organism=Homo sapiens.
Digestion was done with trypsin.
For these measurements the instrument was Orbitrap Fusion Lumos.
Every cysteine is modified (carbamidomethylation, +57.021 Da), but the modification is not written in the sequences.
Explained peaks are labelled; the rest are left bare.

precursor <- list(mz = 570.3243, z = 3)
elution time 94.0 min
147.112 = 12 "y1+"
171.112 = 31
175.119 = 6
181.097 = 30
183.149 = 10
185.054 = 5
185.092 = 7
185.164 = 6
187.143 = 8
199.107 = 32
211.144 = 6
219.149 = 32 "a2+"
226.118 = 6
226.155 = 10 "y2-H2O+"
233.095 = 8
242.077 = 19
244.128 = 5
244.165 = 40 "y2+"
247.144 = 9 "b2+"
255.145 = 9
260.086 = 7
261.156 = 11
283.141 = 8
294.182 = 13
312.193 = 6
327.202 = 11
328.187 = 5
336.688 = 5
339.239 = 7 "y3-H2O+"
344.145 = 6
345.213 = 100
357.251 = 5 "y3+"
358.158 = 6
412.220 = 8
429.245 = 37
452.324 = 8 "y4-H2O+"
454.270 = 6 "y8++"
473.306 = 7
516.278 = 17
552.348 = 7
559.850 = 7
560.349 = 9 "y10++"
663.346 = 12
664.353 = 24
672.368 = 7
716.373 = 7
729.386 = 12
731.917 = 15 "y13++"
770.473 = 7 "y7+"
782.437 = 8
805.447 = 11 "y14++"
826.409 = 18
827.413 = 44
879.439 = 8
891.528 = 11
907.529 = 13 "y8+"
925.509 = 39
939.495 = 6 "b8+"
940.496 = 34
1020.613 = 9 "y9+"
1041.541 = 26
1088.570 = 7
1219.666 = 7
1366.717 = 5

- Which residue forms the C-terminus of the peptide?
  K, lysine.

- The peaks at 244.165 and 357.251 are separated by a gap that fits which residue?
  The separation is 113.086, consistent with leucine or isoleucine (L/I) at residue mass 113.084.

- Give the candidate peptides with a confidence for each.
  VFEDVVLHQATILPK - high, 99%

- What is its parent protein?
  Fatty acid synthase (FASN, P49327), residues 913 to 927.